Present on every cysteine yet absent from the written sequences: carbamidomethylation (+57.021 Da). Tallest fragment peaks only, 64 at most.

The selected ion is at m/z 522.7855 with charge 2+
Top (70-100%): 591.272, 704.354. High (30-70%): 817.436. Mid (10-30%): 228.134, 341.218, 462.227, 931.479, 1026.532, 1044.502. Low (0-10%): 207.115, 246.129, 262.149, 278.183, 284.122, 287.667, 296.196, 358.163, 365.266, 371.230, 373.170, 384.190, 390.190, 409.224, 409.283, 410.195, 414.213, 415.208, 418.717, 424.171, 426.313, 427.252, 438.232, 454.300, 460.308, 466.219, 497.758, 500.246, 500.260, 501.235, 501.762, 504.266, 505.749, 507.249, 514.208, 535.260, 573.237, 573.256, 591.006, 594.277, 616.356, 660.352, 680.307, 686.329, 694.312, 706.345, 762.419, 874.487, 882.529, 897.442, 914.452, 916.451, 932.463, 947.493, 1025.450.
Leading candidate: LNILEAESR (99%)
PTMs: none | Formula: C44H77N13O16 | Mass error: -4.5 ppm | Bonds covered: 6 of 8 | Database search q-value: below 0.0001 | Order not shown by the fragments: A6-E7, S8-R9
Labelled peaks:
228.134: b2
262.149: y2
341.218: b3
409.224: y7^2
427.252: internal ILEA
454.300: b4
462.227: y4
573.256: y5-18
591.272: y5
704.354: y6
817.436: y7
914.452: y8-17
931.479: y8

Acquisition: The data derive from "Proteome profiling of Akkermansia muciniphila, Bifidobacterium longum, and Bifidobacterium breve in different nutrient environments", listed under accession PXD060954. Biological source: Akkermansia muciniphila ATCC BAA-835. The sample: strain: ATCC BAA-835; treatment: monoculture; medium: BHI base medium; material: cell pellet; time: 24 h. Digested with trypsin. The spectra were recorded on timsTOF Pro.